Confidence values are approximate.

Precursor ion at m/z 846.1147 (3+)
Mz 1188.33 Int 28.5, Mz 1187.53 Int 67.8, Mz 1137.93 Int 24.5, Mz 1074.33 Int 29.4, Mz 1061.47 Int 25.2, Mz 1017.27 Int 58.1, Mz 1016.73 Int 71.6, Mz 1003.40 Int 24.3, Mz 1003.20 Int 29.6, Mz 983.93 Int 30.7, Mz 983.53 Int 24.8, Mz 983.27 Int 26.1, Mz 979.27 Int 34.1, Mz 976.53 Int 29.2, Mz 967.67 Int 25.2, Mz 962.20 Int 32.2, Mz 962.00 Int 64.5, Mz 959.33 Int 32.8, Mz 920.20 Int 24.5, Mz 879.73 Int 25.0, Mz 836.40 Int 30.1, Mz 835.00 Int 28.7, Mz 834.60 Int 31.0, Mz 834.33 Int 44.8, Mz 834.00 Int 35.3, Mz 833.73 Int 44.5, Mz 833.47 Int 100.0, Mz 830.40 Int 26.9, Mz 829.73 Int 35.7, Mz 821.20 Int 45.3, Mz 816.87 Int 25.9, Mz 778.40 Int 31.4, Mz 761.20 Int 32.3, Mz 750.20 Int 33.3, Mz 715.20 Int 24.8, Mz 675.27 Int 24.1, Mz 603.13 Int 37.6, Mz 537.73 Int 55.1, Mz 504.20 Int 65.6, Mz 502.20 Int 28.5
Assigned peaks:
  502.20 b6^2
  504.20 y4
  537.73 b7^2
  603.13 y5
  675.27 y12^2
  715.20 b10^2
  750.20 y6
  761.20 b5
  821.20 y7
  829.73 b12^2
  967.67 b15^2
  979.27 y9
  1003.20 b6
  1016.73 b16^2
  1074.33 b7
  1137.93 b18^2
  1187.53 b8
Candidate peptides:
- [+304.2071]-GGENVK[+114.0317]AINQQTGAFVEISR | 90%
Modified residues: a TMTpro tag on the N-terminus and glutarylation on K6
Calculated mass: 2535.3254 Da
Error: -1.2 ppm
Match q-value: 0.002
From protein: Far upstream element-binding protein 2 (KHSRP, Q92945)
Taxon: Homo sapiens
Precursor neutral mass: 2535.322 Da
Order not shown by the fragments: G1-V5, N9-Q10, E17-I18, S19-R20

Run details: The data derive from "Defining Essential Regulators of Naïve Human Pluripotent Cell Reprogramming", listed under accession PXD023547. The material is from Homo sapiens. The study identifies regulators of human primed-to-naïve pluripotent stem cell reprogramming using a genome-wide CRISPR screen. The mass spectrometry part uses qPLEX-RIME to compare chromatin-bound interactors of the PRC1.3 subunit PCGF3 in primed cells, primed cells after 48 hours in 5i/L/A reprogramming medium, naïve cells and primed cells lacking PCGF3/5, multiplexed with TMT 16-plex. Conditions of this sample: material: pluripotent stem cell chromatin; extract: anti-PCGF3+5 chromatin immunoprecipitation (RIME). Proteins were proteolysed with trypsin. Fragment spectra were generated by CID and measured on Orbitrap Fusion Lumos. MS2 resolution: low (0.5 m/z tolerance).